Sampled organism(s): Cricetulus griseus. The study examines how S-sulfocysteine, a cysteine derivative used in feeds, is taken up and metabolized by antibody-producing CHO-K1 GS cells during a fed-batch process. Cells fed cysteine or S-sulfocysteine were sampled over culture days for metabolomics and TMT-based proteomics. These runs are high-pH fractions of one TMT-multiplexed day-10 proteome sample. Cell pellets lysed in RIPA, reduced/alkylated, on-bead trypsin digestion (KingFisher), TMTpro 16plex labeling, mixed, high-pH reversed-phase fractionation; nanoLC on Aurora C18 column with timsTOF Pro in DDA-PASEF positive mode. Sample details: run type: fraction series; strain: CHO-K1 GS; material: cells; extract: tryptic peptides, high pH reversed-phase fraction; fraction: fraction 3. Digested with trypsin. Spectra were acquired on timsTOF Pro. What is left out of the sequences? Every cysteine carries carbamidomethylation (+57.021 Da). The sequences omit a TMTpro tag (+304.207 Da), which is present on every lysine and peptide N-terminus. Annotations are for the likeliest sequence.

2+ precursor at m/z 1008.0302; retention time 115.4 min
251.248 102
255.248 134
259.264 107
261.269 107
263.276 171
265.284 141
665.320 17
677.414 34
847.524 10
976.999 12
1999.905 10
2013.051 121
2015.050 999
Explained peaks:
677.41,y3+ +PEK
847.52,y5+ +GL
665.32,b3+ +ECA
2015.05,prec+
Putative peptide: ECAPGYWGLPEK (90%)
Modifications: only the fixed ones
Calculated mass: 2014.0479 Da
Precursor error: -1.0 ppm
Observed mass: 2014.046 Da
Stretches of unproven order: E1-A3, P4-W7, G8-L9, P10-K12